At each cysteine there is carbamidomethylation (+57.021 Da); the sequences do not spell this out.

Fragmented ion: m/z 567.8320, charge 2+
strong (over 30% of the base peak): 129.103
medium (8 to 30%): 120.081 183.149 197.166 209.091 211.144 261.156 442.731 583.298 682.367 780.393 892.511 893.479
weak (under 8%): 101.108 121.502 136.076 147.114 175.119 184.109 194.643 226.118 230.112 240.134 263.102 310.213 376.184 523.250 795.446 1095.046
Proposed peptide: KILSGLFDGGK
Estimated probability: 99%
Other possibilities: nothing close
Molecular formula: C52H87N13O15
Error: +4.4 ppm
Share of listed intensity explained: 56%
Peaks accounted for: 101.11 a1, 120.08 Imm-F, 129.10 y1-H2O, 147.11 y1, 261.16 y3, 376.18 y4, 523.25 y5, 780.39 y8, 893.48 y9

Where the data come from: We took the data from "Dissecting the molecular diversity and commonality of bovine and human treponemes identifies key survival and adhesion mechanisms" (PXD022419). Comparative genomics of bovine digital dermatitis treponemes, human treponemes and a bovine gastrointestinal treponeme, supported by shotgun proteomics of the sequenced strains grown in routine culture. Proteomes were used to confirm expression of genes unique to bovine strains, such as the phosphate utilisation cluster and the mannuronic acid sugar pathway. Sample details: material: cell pellet. The peptides come from proteins digested with trypsin. Instrument of acquisition: Q Exactive.